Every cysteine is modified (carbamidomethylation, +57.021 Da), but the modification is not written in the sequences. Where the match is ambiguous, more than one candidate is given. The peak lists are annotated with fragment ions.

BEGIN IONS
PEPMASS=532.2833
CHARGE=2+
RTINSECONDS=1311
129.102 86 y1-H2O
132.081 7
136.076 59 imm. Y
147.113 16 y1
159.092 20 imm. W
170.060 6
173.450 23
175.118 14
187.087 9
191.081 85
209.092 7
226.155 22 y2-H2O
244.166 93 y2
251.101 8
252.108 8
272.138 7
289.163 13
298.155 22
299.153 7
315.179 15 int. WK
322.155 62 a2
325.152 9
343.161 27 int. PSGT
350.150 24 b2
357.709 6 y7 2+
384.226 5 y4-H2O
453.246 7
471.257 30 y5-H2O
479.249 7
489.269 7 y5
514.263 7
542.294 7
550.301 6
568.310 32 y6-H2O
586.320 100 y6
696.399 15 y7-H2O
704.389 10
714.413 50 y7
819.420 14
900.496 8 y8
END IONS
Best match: YWKPSGTPK
Estimated probability: 0.99
Formula: C51H74N12O13
Calculated monoisotopic mass: 1062.5498 Da
Matched intensity: 71%
Bonds covered: 6 of 8
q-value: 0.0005
Protein match: Monoglyceride lipase (Mgll, O35678)
Protein positions: 34-42
Neutral mass: 1062.552 Da
Order not fixed by the main ion series: S5-T7

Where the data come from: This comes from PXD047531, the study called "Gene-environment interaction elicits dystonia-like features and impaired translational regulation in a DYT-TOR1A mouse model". Source species: Mus musculus. The study tests whether a peripheral nerve crush injury triggers dystonia-like movement in mice carrying the DYT-TOR1A knock-in mutation, compared with wild-type mice. Cortex, striatum and cerebellum from injured and naive animals were profiled by proteomics as part of a multi-omic analysis. The sample: material: cerebral cortex; treatment: naive (no nerve injury); fraction: 5. Enzyme used for proteolysis: trypsin. Tandem mass spectra were obtained on Orbitrap Fusion by means of HCD fragmentation.